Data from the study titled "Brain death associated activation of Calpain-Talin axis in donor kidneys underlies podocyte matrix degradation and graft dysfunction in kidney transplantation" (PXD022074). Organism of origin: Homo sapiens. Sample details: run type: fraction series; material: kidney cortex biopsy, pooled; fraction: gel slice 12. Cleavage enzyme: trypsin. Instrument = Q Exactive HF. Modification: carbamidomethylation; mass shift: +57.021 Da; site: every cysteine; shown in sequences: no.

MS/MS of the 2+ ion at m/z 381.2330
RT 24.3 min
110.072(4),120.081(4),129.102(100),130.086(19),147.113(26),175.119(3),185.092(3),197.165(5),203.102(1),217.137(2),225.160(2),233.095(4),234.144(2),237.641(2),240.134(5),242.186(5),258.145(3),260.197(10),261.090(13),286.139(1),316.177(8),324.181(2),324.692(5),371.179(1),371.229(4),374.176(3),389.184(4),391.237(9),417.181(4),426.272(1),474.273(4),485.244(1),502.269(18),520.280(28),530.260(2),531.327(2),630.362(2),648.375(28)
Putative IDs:
1. VASLMLK (confidence 90%)
Chemical formula: C34H64N8O9S
Calculated monoisotopic mass: 760.4517 Da
Bonds covered: 4 of 6
Observed mass: 760.451 Da
Identified fragments: y1-18 129.10; y1-17 130.09; y1 147.11; b3-18 240.13; y2-18 242.19; b3 258.15; y2 260.20; b4 371.23; y3 391.24; a5 474.27; b5 502.27